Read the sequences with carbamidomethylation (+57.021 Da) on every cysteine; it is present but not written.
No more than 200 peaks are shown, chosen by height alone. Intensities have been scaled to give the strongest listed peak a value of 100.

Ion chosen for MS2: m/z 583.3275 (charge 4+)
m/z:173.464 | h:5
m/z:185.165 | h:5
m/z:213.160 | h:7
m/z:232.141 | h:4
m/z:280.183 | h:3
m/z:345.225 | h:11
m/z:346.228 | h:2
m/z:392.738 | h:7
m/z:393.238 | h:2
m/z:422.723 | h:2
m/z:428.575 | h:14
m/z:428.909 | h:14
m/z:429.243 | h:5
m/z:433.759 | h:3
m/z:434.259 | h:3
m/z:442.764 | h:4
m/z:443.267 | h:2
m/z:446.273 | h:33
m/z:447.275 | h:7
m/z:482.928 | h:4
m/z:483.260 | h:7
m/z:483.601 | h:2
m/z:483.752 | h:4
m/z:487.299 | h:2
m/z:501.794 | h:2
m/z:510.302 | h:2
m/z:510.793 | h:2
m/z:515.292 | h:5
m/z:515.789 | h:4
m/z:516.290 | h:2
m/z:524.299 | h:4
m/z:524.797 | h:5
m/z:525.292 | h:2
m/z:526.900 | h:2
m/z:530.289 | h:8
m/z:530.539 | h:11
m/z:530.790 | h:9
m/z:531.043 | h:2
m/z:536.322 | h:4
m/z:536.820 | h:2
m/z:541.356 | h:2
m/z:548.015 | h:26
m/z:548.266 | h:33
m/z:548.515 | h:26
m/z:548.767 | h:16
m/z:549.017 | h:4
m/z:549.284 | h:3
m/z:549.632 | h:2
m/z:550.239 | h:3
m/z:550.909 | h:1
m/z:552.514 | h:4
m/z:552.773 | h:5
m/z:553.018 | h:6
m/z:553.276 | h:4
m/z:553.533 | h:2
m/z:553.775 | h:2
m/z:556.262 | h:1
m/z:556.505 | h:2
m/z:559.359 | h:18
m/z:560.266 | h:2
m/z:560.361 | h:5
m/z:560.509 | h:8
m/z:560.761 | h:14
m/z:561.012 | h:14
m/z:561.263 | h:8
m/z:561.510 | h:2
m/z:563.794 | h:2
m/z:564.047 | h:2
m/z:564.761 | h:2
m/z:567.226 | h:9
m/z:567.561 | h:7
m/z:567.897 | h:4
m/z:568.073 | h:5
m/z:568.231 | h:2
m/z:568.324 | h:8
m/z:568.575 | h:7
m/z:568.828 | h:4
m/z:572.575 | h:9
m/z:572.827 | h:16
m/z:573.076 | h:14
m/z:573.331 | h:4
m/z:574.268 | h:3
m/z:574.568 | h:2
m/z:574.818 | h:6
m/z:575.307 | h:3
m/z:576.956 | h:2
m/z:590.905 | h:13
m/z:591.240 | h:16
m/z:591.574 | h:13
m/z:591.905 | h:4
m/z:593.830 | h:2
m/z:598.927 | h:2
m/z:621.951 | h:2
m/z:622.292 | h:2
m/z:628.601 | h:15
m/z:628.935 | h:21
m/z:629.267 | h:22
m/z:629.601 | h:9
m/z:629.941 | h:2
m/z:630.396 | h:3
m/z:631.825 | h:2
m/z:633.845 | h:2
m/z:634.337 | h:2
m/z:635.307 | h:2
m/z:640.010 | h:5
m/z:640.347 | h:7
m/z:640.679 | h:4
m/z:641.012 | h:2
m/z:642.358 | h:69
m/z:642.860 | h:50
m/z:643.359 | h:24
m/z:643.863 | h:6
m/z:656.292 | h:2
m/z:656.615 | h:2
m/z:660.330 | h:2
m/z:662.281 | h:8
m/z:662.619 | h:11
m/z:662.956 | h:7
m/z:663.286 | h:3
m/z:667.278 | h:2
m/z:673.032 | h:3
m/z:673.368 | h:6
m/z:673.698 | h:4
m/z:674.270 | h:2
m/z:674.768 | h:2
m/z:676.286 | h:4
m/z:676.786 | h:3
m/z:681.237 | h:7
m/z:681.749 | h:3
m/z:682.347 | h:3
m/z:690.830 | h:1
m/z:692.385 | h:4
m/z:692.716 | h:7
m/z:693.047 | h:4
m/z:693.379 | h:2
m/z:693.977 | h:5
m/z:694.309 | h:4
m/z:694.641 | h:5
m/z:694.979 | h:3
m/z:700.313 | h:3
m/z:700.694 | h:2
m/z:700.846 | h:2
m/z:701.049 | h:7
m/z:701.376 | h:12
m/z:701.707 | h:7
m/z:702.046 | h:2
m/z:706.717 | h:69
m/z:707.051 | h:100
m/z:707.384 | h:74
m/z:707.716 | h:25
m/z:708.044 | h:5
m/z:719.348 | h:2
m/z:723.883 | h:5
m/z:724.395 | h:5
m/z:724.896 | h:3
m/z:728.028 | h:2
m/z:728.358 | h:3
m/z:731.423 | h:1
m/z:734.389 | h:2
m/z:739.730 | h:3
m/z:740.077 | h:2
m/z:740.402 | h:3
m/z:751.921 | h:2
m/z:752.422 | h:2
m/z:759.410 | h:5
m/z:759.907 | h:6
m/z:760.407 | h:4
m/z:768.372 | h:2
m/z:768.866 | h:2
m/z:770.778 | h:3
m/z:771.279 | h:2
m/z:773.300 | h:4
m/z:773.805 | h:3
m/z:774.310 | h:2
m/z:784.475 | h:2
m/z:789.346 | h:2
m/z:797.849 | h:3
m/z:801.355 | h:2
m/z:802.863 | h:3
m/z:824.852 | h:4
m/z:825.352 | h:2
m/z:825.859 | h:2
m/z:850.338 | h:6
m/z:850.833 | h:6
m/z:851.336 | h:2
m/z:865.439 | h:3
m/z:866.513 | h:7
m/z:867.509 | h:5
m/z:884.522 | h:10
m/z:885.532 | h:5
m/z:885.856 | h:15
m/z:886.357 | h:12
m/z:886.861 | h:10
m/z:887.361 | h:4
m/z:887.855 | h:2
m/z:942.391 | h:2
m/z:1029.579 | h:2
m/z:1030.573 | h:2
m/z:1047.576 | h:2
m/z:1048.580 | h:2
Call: (+43.01)-IVTVKTQAYPDQKPGTSGLRK (55%); else IVTVK(+43.01)TQAYPDQKPGTSGLRK (30%); else none of these (15%)
The site of the modification is ambiguous.
Ions assigned, taking the likeliest candidate:
428.575	y12^3+
428.909	y12^3+ M+1
429.243	y12^3+ M+2
433.759	b8-H2O^2+
434.259	b8-H2O^2+ M+1
442.764	b8^2+
443.267	b8^2+ M+1
482.928	y13^3+
483.260	y13^3+ M+1
515.292	b9-H2O^2+
515.789	b9-H2O^2+ M+1
516.290	b9-H2O^2+ M+2
524.299	b9^2+
524.797	b9^2+ M+1
536.322	y10^2+
536.820	y10^2+ M+1
549.284	y15^3+
572.827	b10^2+
573.331	b10^2+ M+1
593.830	y11^2+
633.845	y12-NH3^2+
642.358	y12^2+
642.860	y12^2+ M+1
643.359	y12^2+ M+2
643.863	y12^2+ M+3
692.385	y19^3+
692.716	y19^3+ M+1
693.047	y19^3+ M+2
693.379	y19^3+ M+3
723.883	y13^2+
759.410	y14^2+
759.907	y14^2+ M+1
760.407	y14^2+ M+2
865.439	y16-NH3^2+
866.513	b8-H2O
867.509	b8-H2O M+1
884.522	b8
885.532	b8 M+1
1029.579	b9-H2O
1030.573	b9-H2O M+1
1047.576	b9
1048.580	b9 M+1

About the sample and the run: This sample is of Mus musculus origin. Sample details: run type: fraction series; strain: C57BL/6; material: cerebellum; extract: synaptosome fraction; treatment: DSSO cross-linking; fraction: SCX fraction 17. Digestion: trypsin. Recorded with CID fragmentation (instrument: LTQ Orbitrap Elite).